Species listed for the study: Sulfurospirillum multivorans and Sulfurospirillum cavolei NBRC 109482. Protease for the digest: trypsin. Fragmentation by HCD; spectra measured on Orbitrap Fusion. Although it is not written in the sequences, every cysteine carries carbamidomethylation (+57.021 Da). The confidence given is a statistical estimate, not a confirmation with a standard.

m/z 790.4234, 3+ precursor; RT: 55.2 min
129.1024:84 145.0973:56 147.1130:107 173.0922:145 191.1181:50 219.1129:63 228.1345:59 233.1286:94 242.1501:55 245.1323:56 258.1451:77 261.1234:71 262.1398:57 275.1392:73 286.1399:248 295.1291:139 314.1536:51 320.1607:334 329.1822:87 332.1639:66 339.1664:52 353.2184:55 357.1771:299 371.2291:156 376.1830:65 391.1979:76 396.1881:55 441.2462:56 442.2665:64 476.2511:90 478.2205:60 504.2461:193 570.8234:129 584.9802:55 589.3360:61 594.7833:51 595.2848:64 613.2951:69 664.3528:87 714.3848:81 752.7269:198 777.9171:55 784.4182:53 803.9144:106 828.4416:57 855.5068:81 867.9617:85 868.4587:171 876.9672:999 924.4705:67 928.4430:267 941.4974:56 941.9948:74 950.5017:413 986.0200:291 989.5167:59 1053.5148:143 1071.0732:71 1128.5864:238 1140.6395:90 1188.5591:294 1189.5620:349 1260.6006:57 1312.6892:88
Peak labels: y1 147.1130, y2 262.1398, y3 376.1830, y7 855.5068, y10 1140.6395, y10^2+ 570.8234, y12 1312.6892, y14^2+ 777.9171, y15^2+ 828.4416, y16^2+ 876.9672, y17^2+ 950.5017, y18^2+ 986.0200, y20^2+ 1071.0732, y21^2+ 1128.5864, y21^3+ 752.7269, b3 286.1399, b7 714.3848, y1-H2O 129.1024, y16-H2O^2+ 867.9617, y16-NH3^2+ 868.4587, y17-H2O^2+ 941.4974, y17-NH3^2+ 941.9948, a3 258.1451, prec-H2O^3+ 784.4182, int AF-CO 191.1181, int AF 219.1129, int LN 228.1345, int GLA 242.1501, int N(deam)GLA 357.1771, int PTNK 441.2462, int PTNKGD 613.2951
Candidate: IN(deam)GLAFPTNKGDGLDRPILNDK
Confidence: fairly high
Modified residues: deamidation on N2; Monoisotopic mass: 2368.2387 Da; Precursor error: +4.1 ppm; Share of listed intensity explained: 55%; Cleavages seen: 14 of 21; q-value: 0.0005; From protein: Aldehyde oxidoreductase (SMUL_2101, A0AA86AMD8); Protein positions: 251-272; Protein's organism: Sulfurospirillum multivorans